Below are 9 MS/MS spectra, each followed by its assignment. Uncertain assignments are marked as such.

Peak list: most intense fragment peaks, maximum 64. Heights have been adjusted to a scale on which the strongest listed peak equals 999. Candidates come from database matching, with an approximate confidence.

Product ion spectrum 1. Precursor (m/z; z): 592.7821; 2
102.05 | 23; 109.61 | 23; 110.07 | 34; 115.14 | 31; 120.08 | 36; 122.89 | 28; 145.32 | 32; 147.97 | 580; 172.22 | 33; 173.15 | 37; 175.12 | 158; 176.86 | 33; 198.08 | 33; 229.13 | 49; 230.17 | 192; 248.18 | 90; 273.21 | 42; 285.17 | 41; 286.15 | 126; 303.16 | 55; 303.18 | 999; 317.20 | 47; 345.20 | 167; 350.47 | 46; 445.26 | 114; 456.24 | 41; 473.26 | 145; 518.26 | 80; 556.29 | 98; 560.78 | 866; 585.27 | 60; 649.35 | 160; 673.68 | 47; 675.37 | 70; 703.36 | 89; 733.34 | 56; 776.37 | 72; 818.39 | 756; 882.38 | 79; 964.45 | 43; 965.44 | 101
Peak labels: y1 (175.12) | y2 (303.18) | b1 (345.20) | b2 (473.26) | b5 (882.38) | y2-H2O (285.17) | y2-NH3 (286.15) | y6-CH4SO (776.37) | b3-CH4SO (556.29) | b4-CH4SO (703.36) | b5-CH4SO (818.39) | a1 (317.20) | a2 (445.26) | parent-CH4SO^2 (560.78) | Imm-F (120.08) | whole tag (230.17)
Assignment: [+229.1629]-DQM[+15.9949]FDQR
Est. probability: 95%
Elemental formula: C46[13C]4H78N13[15N]O17S
Intensity explained: 69%
Residues whose order the peaks leave open: M3-D5

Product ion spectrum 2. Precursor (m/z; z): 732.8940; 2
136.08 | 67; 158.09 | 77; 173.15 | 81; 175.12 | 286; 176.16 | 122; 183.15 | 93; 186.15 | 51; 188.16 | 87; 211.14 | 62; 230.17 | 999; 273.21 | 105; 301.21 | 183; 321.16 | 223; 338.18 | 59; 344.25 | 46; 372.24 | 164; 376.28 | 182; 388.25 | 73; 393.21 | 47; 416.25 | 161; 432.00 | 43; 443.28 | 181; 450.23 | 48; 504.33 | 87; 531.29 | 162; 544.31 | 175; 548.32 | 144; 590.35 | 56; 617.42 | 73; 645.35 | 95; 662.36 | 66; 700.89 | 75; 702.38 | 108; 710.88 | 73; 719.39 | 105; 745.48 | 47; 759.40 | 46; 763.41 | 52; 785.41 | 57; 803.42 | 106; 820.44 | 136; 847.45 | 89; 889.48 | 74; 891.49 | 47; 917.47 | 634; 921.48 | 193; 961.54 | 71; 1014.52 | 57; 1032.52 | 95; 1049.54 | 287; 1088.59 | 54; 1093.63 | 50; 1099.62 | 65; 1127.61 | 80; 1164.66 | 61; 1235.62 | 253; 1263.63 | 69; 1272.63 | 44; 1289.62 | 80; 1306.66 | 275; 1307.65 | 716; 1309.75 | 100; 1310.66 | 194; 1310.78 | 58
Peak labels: y1 (175.12) | y2 (338.18) | y4 (548.32) | y5 (662.36) | y6 (763.41) | y7 (820.44) | y8 (921.48) | y9 (1049.54) | b1 (416.25) | b2 (544.31) | b3 (645.35) | b4 (702.38) | b5 (803.42) | b6 (917.47) | b7 (1014.52) | b8 (1127.61) | y1-NH3 (158.09) | y2-NH3 (321.16) | y4-NH3 (531.29) | y9-NH3 (1032.52) | b5-H2O (785.41) | a1 (388.25) | a6 (889.48) | Imm-Y (136.08) | whole tag (230.17)
Assignment: [+229.1629]-WQTGTNPLYR
Est. probability: 99%
Elemental formula: C64[13C]4H102N17[15N]O18
Intensity explained: 51%
Residues whose order the peaks leave open: none

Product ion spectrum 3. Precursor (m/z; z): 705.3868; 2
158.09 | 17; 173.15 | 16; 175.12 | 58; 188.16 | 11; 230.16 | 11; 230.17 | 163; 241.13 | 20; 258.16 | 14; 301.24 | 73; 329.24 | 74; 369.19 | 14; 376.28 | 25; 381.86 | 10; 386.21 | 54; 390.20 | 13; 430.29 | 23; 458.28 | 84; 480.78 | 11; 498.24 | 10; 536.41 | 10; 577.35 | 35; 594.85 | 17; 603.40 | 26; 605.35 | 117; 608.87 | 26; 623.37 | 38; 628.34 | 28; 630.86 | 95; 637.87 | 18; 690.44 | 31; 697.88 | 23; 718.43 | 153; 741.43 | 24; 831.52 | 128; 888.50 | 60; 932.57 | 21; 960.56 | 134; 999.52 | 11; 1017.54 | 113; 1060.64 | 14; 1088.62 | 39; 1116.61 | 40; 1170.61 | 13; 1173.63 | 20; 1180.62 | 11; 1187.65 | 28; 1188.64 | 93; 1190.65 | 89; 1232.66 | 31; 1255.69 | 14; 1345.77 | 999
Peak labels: y1 (175.12) | b1 (329.24) | b2 (458.28) | b3 (605.35) | b4 (718.43) | b5 (831.52) | b6 (960.56) | b7 (1088.62) | y1-NH3 (158.09) | y2-CH4SO (258.16) | y3-CH4SO (386.21) | y5-CH4SO (628.34) | y6-CH4SO (741.43) | y7-CH4SO (888.50) | y8-CH4SO (1017.54) | a1 (301.24) | a2 (430.29) | a3 (577.35) | a4 (690.44) | a6 (932.57) | int(EFI) (390.20) | whole tag (230.17)
Assignment: [+229.1629]-VEFILEQM[+15.9949]R
Est. probability: 99%
Elemental formula: C60[13C]4H105N14[15N]O18S
Intensity explained: 45%
Residues whose order the peaks leave open: none

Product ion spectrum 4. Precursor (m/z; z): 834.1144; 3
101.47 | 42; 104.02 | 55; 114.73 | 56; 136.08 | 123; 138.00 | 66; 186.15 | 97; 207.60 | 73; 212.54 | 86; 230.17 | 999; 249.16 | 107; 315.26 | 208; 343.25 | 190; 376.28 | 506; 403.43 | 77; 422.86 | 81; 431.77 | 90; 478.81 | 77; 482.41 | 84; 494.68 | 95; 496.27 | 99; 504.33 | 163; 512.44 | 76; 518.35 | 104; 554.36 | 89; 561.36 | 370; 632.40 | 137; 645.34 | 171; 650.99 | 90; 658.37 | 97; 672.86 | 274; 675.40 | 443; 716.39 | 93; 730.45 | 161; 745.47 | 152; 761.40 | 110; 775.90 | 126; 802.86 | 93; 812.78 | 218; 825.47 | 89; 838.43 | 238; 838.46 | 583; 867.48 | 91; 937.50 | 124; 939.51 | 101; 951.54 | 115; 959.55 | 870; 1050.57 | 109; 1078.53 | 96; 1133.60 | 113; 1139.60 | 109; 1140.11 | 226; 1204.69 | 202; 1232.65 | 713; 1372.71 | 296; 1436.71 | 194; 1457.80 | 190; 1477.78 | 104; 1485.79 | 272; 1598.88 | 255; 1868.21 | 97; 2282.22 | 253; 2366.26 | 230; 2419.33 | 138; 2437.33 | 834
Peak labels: y1 (376.28) | y2 (504.33) | y3 (561.36) | y4 (675.40) | y5 (838.46) | y6 (951.54) | b1 (343.25) | b6 (959.55) | b9 (1232.65) | b10^2 (645.34) | b11 (1436.71) | y4-NH3 (658.37) | y9-CH4SO (1204.69) | y12-CH4SO (1477.78) | b4-NH3 (730.45) | b11-CH4SO (1372.71) | b12-CH4SO (1485.79) | b13-CH4SO (1598.88) | a1 (315.26) | parent-CH4SO^3 (812.78) | Imm-Y (136.08) | whole tag (230.17)
Assignment: [+229.1629]-ITFRPDSADGM[+15.9949]LLYNGQK[+229.1629]
Est. probability: 99%
Elemental formula: C105[13C]8H180N26[15N]2O33S
Intensity explained: 57%
Residues whose order the peaks leave open: T2-D6, S7-D9

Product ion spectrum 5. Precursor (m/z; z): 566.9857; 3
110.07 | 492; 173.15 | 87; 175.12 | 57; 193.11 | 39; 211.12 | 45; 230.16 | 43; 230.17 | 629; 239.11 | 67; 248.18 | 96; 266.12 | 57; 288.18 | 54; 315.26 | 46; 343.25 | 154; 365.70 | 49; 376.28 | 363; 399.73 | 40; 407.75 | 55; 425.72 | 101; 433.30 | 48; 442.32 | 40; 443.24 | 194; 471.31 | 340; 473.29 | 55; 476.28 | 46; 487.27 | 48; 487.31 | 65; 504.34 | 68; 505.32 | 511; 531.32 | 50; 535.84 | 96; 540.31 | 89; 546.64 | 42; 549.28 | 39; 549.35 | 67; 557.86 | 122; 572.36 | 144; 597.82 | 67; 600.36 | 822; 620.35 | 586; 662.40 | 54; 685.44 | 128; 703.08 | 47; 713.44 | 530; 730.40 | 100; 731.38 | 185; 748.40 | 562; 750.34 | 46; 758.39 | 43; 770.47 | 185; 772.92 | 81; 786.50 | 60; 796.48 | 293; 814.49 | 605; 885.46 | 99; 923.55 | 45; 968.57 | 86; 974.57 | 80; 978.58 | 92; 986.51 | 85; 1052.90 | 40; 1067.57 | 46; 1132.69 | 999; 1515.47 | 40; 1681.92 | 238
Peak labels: y1 (376.28) | y2 (505.32) | y3 (620.35) | y4 (748.40) | y5 (885.46) | y5^2 (443.24) | y6 (986.51) | b1 (343.25) | b2 (471.31) | b3 (600.36) | b4 (713.44) | b5 (814.49) | b6^2 (476.28) | b7^2 (540.31) | b8^2 (597.82) | y2-H2O (487.31) | y4-H2O (730.40) | y4-NH3 (731.38) | y4-H2O^2 (365.70) | b5-H2O (796.48) | a1 (315.26) | a3 (572.36) | a4 (685.44) | a5 (786.50) | int(TH-CO) (211.12) | int(TH) (239.11) | int(HQ) (266.12) | Imm-H (110.07) | whole tag (230.17)
Assignment: [+229.1629]-LQEITHQDEK[+229.1629]
Est. probability: 99%
Elemental formula: C68[13C]8H125N17[15N]2O24
Intensity explained: 69%
Residues whose order the peaks leave open: none

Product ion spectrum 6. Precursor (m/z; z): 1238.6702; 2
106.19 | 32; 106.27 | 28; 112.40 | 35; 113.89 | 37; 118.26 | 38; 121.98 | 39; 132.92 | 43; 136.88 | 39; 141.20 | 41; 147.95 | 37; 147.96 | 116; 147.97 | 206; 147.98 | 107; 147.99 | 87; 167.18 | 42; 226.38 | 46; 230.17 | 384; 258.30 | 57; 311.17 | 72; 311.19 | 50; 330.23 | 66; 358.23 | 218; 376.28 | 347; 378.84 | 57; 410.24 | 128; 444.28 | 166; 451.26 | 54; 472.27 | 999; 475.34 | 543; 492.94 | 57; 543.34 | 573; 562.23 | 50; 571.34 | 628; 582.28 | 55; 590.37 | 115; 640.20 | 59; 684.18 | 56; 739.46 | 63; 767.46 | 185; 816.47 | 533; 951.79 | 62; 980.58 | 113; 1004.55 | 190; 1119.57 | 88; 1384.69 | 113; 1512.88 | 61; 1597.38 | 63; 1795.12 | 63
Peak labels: y1 (376.28) | y2 (475.34) | y3 (590.37) | y5 (816.47) | y7 (1004.55) | y8 (1119.57) | b1 (358.23) | b2 (472.27) | b3 (571.34) | b5 (767.46) | b7 (980.58) | a1 (330.23) | a2 (444.28) | a3 (543.34) | a5 (739.46) | int(NVP) (311.17) | int(NVPV) (410.24) | whole tag (230.17)
Assignment: [+229.1629]-QNVPVVNITYDSTPEDVK[+229.1629]
Est. probability: 99%
Elemental formula: C104[13C]8H180N24[15N]2O36
Intensity explained: 75%
Residues whose order the peaks leave open: P4-V5, V6-N7, I8-Y10, S12-T13, P14-E15

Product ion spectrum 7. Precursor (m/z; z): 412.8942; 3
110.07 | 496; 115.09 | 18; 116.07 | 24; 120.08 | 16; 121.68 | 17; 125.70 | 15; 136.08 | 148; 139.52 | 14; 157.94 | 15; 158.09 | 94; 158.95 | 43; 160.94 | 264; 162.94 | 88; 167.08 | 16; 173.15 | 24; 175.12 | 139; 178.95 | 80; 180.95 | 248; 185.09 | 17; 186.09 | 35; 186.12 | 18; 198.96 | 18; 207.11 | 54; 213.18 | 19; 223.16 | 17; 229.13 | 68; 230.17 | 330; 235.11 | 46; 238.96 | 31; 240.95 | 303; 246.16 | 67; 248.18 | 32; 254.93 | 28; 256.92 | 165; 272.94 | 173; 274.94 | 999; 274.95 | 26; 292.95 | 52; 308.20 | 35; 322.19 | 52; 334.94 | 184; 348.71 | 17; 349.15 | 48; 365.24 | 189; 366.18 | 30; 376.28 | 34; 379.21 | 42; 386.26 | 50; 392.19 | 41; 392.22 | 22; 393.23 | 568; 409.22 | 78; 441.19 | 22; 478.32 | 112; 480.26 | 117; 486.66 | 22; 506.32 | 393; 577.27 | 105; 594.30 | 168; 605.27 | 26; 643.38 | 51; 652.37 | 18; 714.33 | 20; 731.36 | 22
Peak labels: y1 (175.12) | y2 (246.16) | y3 (409.22) | y4 (480.26) | y5 (594.30) | y6 (731.36) | y6^2 (366.18) | b1 (393.23) | b2 (506.32) | b3 (643.38) | b3^2 (322.19) | b4^2 (379.21) | y1-NH3 (158.09) | y2-NH3 (229.13) | y3-NH3 (392.19) | y5-NH3 (577.27) | y6-NH3 (714.33) | a1 (365.24) | a2 (478.32) | int(NA) (186.09) | int(AY-CO) (207.11) | int(AY) (235.11) | int(NAY) (349.15) | Imm-H (110.07) | Imm-Y (136.08) | whole tag (230.17)
Assignment: [+229.1629]-YLHNAYAR
Est. probability: 99%
Elemental formula: C54[13C]4H86N15[15N]O14
Intensity explained: 52%
Residues whose order the peaks leave open: none

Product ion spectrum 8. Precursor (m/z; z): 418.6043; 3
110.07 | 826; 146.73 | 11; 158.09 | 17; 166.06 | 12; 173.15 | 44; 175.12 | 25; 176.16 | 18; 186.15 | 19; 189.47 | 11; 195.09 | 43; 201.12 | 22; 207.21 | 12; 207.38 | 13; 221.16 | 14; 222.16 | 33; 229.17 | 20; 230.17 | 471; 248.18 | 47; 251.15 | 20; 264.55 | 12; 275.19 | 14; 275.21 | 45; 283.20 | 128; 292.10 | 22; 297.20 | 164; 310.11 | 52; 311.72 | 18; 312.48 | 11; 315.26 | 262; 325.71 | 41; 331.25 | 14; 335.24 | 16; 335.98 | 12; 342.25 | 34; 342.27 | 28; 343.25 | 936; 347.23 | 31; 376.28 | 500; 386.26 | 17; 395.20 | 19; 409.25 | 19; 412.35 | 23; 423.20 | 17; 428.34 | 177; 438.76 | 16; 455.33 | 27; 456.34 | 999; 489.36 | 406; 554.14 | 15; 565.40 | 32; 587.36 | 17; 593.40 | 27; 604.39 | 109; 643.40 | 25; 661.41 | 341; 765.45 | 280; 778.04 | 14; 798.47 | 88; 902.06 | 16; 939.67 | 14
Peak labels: y1 (376.28) | y2 (489.36) | y3 (604.39) | y4 (661.41) | y5 (798.47) | b1 (343.25) | b2 (456.34) | b3 (593.40) | b3^2 (297.20) | b4^2 (325.71) | b5 (765.45) | y3-NH3 (587.36) | y4-H2O (643.40) | a1 (315.26) | a2 (428.34) | a3 (565.40) | int(HG) (195.09) | int(LH) (251.15) | int(HGD) (310.11) | int(LHGD) (423.20) | Imm-H (110.07) | whole tag (230.17)
Assignment: [+229.1629]-LLHGDIK[+229.1629]
Est. probability: 55%
Could also be: [+229.1629]-IIHGDIK[+229.1629] (confidence 20%); [+229.1629]-LIHGDIK[+229.1629] (confidence 20%)
The I/L forms fit the peaks equally well.

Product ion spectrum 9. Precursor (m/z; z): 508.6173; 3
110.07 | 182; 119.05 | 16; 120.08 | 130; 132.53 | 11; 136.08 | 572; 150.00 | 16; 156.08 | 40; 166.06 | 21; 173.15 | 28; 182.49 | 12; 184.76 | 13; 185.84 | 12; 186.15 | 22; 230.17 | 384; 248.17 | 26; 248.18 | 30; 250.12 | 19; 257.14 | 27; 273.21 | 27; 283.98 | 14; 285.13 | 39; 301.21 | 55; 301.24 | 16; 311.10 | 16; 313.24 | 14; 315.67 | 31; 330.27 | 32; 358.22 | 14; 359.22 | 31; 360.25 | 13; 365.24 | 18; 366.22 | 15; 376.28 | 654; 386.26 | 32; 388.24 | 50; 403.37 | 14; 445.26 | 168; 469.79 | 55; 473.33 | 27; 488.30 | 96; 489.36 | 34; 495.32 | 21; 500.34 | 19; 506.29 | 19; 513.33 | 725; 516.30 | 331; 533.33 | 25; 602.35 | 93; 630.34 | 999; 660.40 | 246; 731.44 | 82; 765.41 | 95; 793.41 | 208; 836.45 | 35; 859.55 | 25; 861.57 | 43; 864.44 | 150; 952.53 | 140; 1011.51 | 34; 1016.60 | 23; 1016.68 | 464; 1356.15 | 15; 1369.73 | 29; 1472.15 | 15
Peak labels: y1 (376.28) | y2 (513.33) | y3 (660.40) | y4 (731.44) | y4^2 (366.22) | b1 (301.21) | b2 (388.24) | b3 (445.26) | b4 (516.30) | b5 (630.34) | b6 (793.41) | b7 (864.44) | b8 (1011.51) | y2-H2O (495.32) | a1 (273.21) | a2 (360.25) | a4 (488.30) | a5 (602.35) | a6 (765.41) | a7 (836.45) | int(FH-CO) (257.14) | int(FH) (285.13) | Imm-H (110.07) | Imm-F (120.08) | Imm-Y (136.08) | whole tag (230.17)
Assignment: [+229.1629]-ASGANYAFHK[+229.1629]
Est. probability: 99%
Elemental formula: C64[13C]8H108N16[15N]2O18
Intensity explained: 79%
Residues whose order the peaks leave open: none

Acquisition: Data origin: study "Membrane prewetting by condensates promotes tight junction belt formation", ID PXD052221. Sample species: Canis lupus familiaris. Digestion protease: trypsin. Instrument = Orbitrap Fusion Lumos.